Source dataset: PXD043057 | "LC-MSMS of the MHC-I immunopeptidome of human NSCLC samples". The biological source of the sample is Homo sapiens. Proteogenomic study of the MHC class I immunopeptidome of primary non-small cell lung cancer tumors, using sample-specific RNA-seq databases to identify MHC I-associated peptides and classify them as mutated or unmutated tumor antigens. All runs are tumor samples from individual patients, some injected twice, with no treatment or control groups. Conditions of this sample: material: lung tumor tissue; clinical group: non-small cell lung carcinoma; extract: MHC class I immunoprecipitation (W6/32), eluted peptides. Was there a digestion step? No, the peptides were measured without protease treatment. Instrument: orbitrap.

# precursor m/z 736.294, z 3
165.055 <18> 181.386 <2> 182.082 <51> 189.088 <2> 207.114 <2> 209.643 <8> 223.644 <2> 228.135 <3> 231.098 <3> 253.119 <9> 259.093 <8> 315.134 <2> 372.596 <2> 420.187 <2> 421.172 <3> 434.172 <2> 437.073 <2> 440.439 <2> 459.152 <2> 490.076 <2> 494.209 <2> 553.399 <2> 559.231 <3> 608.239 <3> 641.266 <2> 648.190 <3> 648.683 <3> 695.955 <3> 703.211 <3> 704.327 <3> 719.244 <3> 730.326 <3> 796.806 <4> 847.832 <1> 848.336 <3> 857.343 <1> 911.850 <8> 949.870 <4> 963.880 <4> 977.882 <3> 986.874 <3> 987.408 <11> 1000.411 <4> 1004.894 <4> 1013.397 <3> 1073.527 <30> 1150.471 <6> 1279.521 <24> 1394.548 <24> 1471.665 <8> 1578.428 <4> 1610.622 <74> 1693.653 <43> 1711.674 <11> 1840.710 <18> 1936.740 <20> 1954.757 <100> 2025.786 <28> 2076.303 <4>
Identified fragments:
| m/z | ion |
|---|---|
| 182.08 | y1 |
| 253.12 | y2 |
| 189.09 | b2 |
| 987.41 | b9 |
| 494.21 | b9^2 |
| 1150.47 | b10 |
| 1279.52 | b11 |
| 1394.55 | b12 |
| 1610.62 | b14 |
| 1711.67 | b15 |
| 1840.71 | b16 |
| 1954.76 | b18 |
| 977.88 | b18^2 |
| 2025.79 | b19 |
| 1013.40 | b19^2 |
| 796.81 | b14-18^2 |
| 1693.65 | b15-18 |
| 847.83 | b15-17^2 |
| 911.85 | b16-18^2 |
| 1936.74 | b18-18 |
| 1004.89 | b19-17^2 |
| 231.10 | internal-TE |
Proposed sequence: STDSRHTSDYEDTDTEGGAY, very high
Mods: none; Bonds covered: 10 of 19; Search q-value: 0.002; Taxon: Homo sapiens; Precursor neutral mass: 2205.860 Da; Stretches of unproven order: S1-T2, D3-D9, T13-D14